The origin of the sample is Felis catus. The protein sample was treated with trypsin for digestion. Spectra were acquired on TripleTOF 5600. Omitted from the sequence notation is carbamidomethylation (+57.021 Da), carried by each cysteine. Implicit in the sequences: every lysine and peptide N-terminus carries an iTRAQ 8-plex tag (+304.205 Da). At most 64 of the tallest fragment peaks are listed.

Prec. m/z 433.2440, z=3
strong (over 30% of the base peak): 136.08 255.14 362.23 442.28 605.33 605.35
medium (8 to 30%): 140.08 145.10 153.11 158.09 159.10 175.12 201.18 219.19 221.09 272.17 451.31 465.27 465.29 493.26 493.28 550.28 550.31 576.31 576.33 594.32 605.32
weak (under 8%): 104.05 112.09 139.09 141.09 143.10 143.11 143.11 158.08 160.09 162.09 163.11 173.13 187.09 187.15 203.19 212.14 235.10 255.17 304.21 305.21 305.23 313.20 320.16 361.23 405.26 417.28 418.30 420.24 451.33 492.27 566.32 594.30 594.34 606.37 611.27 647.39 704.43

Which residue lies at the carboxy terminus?
R, arginine.

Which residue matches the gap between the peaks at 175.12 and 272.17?
The residue matching the gap of 97.05 is proline (P), residue mass 97.05.

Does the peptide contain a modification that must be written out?
No.

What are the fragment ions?
175.12 y1 | 272.17 y2 | 442.28 y4 | 605.33 y5 | 362.23 b1 | 493.28 b2 | 594.32 b3 | 158.09 y1-NH3 | 255.14 y2-NH3 | 576.31 b3-H2O | 465.29 a2 | 566.32 a3 | 221.09 int(YG) | 320.16 int(VYG) | 104.05 imm. M | 112.09 imm. R-NH3 | 136.08 imm. Y | 305.21 whole tag

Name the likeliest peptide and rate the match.
GMTVYGLPR - 0.99

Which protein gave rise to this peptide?
Calponin (CNN1, A0ABI7ZW27), residues 280 to 288.

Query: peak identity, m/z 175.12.
At m/z 175.12: y1, corresponding to the last residue (R), charge 1+.